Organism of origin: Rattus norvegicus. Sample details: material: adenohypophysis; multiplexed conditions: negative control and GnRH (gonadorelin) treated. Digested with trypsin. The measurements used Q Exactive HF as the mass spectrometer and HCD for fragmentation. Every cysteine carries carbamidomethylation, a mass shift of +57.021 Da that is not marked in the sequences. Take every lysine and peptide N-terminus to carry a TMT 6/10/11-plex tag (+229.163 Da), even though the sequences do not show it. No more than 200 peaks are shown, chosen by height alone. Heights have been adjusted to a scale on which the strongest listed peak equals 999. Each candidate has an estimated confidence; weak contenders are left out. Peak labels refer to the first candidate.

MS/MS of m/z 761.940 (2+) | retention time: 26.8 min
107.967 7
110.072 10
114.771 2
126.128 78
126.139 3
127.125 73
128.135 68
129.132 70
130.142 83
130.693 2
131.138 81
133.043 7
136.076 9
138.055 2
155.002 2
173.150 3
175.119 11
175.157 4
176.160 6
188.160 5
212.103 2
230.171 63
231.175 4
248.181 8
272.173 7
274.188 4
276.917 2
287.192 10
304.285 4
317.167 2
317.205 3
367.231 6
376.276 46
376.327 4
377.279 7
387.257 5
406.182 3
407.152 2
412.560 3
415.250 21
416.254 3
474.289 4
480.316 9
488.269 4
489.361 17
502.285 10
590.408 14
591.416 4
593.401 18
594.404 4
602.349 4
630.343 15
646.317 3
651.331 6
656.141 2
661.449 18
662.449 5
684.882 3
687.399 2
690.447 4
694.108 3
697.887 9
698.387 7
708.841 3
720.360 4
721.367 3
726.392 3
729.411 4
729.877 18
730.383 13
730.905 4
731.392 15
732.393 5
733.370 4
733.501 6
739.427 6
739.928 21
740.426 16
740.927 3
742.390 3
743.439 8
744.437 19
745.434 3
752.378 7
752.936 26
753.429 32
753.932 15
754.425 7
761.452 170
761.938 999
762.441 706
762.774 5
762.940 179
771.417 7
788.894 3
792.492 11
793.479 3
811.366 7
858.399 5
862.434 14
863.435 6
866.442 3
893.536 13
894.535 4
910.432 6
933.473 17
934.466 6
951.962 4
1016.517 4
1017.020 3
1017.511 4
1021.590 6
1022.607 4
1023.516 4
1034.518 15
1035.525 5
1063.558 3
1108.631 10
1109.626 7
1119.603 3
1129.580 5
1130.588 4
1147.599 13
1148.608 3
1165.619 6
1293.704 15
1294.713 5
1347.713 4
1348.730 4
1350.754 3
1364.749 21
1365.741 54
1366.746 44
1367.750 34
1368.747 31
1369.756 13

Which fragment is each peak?
y1 +K (376.276); y2 +L (489.361); y3 +T (590.408); y4 +A (661.449); y5 +M (792.492); y6 +T (893.536); y7 +Q (1021.590); y8 +S (1108.631); b1 +G (287.192); b2 +Q (415.250); b3 +S (502.285); b4 +Q (630.343); b5 +T (731.392); b6 +M (862.434); b7 +A (933.473); b8 +T (1034.518); b9 +L (1147.599); b8-H2O (1016.517); b9-H2O (1129.580); a2 (387.257); a3 (474.289); a4 (602.349); a9 (1119.603); p-H2O 2+ (752.936); p-NH3 2+ (753.429); p 2+ (761.938); intact tag (230.171); reporter (126.128); reporter (127.125); reporter (128.135); reporter (129.132); reporter (130.142); reporter (131.138); intact tag 13C (231.175); y1 13C (377.279); b2 13C (416.254); y3 13C (591.416); y4 13C (662.449); b5 13C (732.393); p-NH3 2+ 13C (753.932); p 2+ 13C (762.441); p 2+ 13C2 (762.940); b6 13C (863.435); y6 13C (894.535); b8 13C (1035.525); y8 13C (1109.626); b9-H2O 13C (1130.588); b9 13C (1148.608)

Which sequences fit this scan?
{"GQSQTMATLK": "secure, 99%"}

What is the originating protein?
Canopy 4 homolog (Zebrafish) (Cnpy4, B1WC84), residues 121 to 130.

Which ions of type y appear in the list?
y1, y2, y3, y4, y5, y6, y7 and y8.

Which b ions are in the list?
b1, b2, b3, b4, b5, b6, b7, b8 and b9.

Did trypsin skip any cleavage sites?
None were missed.